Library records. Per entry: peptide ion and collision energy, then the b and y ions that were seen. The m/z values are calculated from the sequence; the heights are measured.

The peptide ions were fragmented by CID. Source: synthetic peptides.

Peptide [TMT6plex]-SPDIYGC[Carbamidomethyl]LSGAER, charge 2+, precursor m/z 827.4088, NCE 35
	304.162,1 (y2+)
	317.202,29 (b1+)
	432.220,4 (y4+)
	519.252,6 (y5+)
	529.282,94 (b3+)
	632.336,4 (y6+)
	642.366,19 (b4+)
	669.311,4 (y12++)
	792.367,4 (y7+)
	805.429,17 (b5+)
	849.388,19 (y8+)
	862.451,6 (b6+)
	1012.452,29 (y9+)
	1022.481,10 (b7+)
	1125.536,100 (y10+)
	1135.566,7 (b8+)
	1222.598,8 (b9+)
	1240.563,5 (y11+)
	1279.619,3 (b10+)
	1337.615,64 (y12+)
	1350.656,6 (b11+)
	1479.699,15 (b12+)

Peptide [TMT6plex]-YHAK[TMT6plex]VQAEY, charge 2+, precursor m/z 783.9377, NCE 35
	393.234,11 (b1+)
	479.797,21 (b4++)
	529.332,20 (b5++)
	530.292,12 (b2+)
	587.825,6 (y8++)
	593.361,42 (b6++)
	601.330,7 (b3+)
	628.879,27 (b7++)
	693.401,100 (b8++)
	958.587,3 (b4+)
	966.546,10 (y6+)
	1037.583,12 (y7+)
	1057.656,4 (b5+)
	1174.642,17 (y8+)
	1185.714,1 (b6+)

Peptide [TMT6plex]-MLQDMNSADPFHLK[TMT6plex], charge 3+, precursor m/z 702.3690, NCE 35
	245.184,2 (y2++)
	313.713,45 (y3++)
	361.211,6 (b1+)
	376.276,71 (y1+)
	387.247,7 (y4++)
	435.774,100 (y5++)
	474.295,9 (b2+)
	489.360,83 (y2+)
	493.287,8 (y6++)
	528.806,3 (y7++)
	572.322,7 (y8++)
	602.353,13 (b3+)
	626.419,43 (y3+)
	629.343,7 (y9++)
	694.863,7 (y10++)
	717.380,39 (b4+)
	752.377,3 (y11++)
	773.487,13 (y4+)
	808.874,34 (b12++)
	816.406,3 (y12++)
	848.421,17 (b5+)
	865.416,18 (b13++)
	870.540,40 (y5+)
	872.948,11 (y13++)
	962.464,14 (b6+)
	985.567,8 (y6+)
	1049.496,5 (b7+)
	1056.604,3 (y7+)
	1120.533,8 (b8+)
	1143.636,2 (y8+)
	1235.560,85 (b9+)
	1257.679,1 (y9+)
	1479.681,9 (b11+)

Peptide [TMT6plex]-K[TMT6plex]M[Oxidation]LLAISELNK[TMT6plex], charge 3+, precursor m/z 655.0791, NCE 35
	376.276,27 (y1+)
	410.242,9 (y5++)
	424.277,18 (b3++)
	466.784,9 (y6++)
	480.819,27 (b4++)
	490.319,82 (y2+)
	516.338,64 (b5++)
	558.845,18 (y8++)
	572.880,91 (b6++)
	603.403,64 (y3+)
	616.396,27 (b7++)
	680.917,82 (b8++)
	732.445,36 (y4+)
	737.459,64 (b9++)
	794.481,27 (b10++)
	819.477,100 (y5+)
	932.561,27 (y6+)
	1003.599,27 (y7+)

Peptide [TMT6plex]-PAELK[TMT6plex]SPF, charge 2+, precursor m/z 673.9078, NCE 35
	263.139,5 (y2+)
	327.223,1 (b1+)
	350.171,2 (y3+)
	398.260,14 (b2+)
	475.281,1 (y6++)
	499.326,75 (b5++)
	527.303,47 (b3+)
	542.842,100 (b6++)
	591.368,32 (b7++)
	640.387,16 (b4+)
	707.429,20 (y4+)
	820.513,37 (y5+)
	949.556,18 (y6+)
	997.645,7 (b5+)
	1020.593,8 (y7+)
	1084.677,6 (b6+)

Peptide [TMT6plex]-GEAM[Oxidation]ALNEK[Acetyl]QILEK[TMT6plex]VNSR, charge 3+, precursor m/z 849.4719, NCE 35
	262.151,6 (y2+)
	287.192,5 (b1+)
	376.194,34 (y3+)
	416.234,30 (b2+)
	416.764,75 (y5++)
	475.262,13 (y4+)
	481.285,7 (y6++)
	487.271,16 (b3+)
	537.827,17 (y7++)
	594.369,17 (y8++)
	616.313,8 (b9++)
	634.307,16 (b4+)
	658.398,17 (y9++)
	680.342,5 (b10++)
	705.344,19 (b5+)
	736.884,23 (b11++)
	743.451,100 (y10++)
	793.427,3 (b12++)
	807.972,36 (y11++)
	818.428,35 (b6+)
	832.520,27 (y5+)
	864.994,14 (y12++)
	921.536,13 (y13++)
	932.471,14 (b7+)
	957.055,39 (y14++)
	961.563,32 (y6+)
	1030.572,5 (y15++)
	1036.577,17 (b14++)
	1061.513,39 (b8+)
	1066.091,25 (y16++)
	1074.647,36 (y7+)
	1086.111,37 (b15++)
	1130.612,6 (y17++)
	1143.132,20 (b16++)
	1186.648,46 (b17++)
	1187.731,54 (y8+)
	1231.619,9 (b9+)
	1315.790,11 (y9+)
	1359.678,5 (b10+)
	1472.762,4 (b11+)
	1485.895,6 (y10+)
	1585.846,2 (b12+)
	1614.938,2 (y11+)
	1714.888,13 (b13+)
	1728.981,3 (y12+)

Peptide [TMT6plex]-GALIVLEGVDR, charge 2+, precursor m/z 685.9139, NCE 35
	287.192,9 (b1+)
	290.146,2 (y2+)
	358.229,23 (b2+)
	446.236,74 (y4+)
	471.313,41 (b3+)
	575.278,7 (y5+)
	584.397,100 (b4+)
	787.431,32 (y7+)
	796.549,40 (b6+)
	900.515,30 (y8+)
	925.592,78 (b7+)
	982.613,20 (b8+)
	1013.599,21 (y9+)
	1081.682,13 (b9+)
	1084.636,9 (y10+)
	1196.709,63 (b10+)

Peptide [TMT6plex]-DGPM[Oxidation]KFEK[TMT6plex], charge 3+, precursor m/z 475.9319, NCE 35
	188.642,1 (y1++)
	326.697,22 (y3++)
	345.197,37 (b1+)
	376.276,65 (y1+)
	387.704,4 (b5++)
	390.744,24 (y4++)
	402.219,22 (b2+)
	461.239,56 (b6++)
	464.262,12 (y5++)
	499.271,4 (b3+)
	505.318,100 (y2+)
	512.789,4 (y6++)
	525.760,14 (b7++)
	541.299,29 (y7++)
	646.307,59 (b4+)
	652.387,96 (y3+)
	774.402,20 (b5+)
	780.482,10 (y4+)